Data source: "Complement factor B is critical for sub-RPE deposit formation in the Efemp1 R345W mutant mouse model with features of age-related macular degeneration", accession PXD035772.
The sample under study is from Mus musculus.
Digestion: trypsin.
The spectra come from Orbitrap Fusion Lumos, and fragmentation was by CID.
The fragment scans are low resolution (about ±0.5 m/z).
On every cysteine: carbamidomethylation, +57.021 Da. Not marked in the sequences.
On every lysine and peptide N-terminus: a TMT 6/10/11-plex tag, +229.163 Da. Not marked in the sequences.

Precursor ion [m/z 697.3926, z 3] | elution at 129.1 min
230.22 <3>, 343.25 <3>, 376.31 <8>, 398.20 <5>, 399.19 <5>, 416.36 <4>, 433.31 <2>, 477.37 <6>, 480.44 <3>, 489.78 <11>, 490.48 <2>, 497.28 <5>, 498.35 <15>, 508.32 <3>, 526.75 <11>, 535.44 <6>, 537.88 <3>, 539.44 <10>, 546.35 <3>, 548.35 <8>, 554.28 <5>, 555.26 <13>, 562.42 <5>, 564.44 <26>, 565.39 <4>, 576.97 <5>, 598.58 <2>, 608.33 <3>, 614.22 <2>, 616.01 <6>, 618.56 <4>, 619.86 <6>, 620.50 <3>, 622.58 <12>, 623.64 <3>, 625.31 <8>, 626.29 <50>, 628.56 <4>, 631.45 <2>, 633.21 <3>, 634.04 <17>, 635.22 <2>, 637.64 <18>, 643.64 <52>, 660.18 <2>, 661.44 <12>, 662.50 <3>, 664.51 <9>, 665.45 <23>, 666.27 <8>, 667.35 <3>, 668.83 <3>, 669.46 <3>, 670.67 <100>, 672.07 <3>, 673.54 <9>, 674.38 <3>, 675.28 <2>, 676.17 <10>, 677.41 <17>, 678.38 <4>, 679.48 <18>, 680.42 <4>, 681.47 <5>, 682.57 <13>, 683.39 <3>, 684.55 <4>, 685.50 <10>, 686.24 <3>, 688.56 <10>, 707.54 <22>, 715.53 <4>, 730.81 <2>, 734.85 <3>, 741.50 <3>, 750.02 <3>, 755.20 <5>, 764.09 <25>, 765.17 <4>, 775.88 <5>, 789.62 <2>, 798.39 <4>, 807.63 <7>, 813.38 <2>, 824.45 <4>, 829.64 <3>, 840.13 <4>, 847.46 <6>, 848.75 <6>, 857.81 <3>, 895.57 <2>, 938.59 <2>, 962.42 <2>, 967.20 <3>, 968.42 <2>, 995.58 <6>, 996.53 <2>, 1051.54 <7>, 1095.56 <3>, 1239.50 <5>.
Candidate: LHQDTATVGNFISTK
How sure: confident
Modified residues: only the fixed ones | Calculated monoisotopic mass: 2089.1573 Da | Precursor mass error: -0.7 ppm | Share of listed intensity explained: 21% | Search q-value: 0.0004 | From protein: Protein-glutamine gamma-glutamyltransferase 5 (Tgm5, Q9D7I9) | Residues: 421-435 | Observed mass: 2089.156 Da
Fragment assignments: 343.25: b1 | 376.31: y1 | 477.37: y2 | 480.44: b2 | 498.35: y7^2 | 546.35: y3-H2O | 564.44: y3 | 565.39: y3 iso1 | 608.33: b3 | 634.04: y10^2 or b10^2 | 677.41: y4 | 678.38: y4 iso1 | 707.54: b11^2 | 764.09: b12^2 | 895.57: b6 | 938.59: y6 | 995.58: y7 | 1095.56: b8